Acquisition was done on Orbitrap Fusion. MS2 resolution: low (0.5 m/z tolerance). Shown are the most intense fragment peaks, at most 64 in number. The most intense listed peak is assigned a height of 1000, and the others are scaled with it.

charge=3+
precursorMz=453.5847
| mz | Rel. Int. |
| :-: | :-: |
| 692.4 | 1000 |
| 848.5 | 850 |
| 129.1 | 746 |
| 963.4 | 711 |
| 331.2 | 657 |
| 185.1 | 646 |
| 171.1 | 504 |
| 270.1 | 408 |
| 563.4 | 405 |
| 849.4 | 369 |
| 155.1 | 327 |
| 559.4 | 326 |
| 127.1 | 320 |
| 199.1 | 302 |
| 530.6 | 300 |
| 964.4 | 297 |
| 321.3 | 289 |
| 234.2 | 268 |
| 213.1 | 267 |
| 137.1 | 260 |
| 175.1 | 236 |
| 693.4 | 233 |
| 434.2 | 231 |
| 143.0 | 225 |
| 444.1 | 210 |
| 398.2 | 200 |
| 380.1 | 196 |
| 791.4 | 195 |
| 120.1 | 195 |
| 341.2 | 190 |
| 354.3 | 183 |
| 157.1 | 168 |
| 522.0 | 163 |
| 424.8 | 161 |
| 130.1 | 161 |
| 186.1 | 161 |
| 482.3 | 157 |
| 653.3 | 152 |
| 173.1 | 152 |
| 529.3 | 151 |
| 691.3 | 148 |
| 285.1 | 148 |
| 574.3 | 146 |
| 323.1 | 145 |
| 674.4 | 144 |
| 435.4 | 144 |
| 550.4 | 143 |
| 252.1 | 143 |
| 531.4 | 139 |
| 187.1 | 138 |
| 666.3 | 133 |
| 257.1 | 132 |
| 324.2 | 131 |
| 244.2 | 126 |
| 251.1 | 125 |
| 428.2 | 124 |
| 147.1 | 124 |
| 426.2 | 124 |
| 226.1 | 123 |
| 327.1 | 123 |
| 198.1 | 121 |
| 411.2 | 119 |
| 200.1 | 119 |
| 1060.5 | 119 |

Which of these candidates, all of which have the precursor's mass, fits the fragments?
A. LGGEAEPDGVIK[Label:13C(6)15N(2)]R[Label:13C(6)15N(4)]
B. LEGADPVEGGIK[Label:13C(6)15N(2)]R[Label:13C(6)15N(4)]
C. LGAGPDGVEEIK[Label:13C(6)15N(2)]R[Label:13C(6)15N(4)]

The peptide is LGAGPDGVEEIK[Label:13C(6)15N(2)]R[Label:13C(6)15N(4)] (C). The matched b and y ions number 5 for A, 4 for B and 14 for C.

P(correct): 99%
Fragment matches: a2 (143.0); b2 (171.1); y1 (185.1); b7++ (285.1); y2 (321.3); y7++ (424.8); y3 (434.2); y8++ (482.3); y9++ (530.6); y10++ (559.4); y4 (563.4); y5-H2O (674.4); y5 (692.4); y5 isotope (693.4); y6 (791.4); y7 (848.5); y7 isotope (849.4); y8 (963.4); y8 isotope (964.4); y9 (1060.5)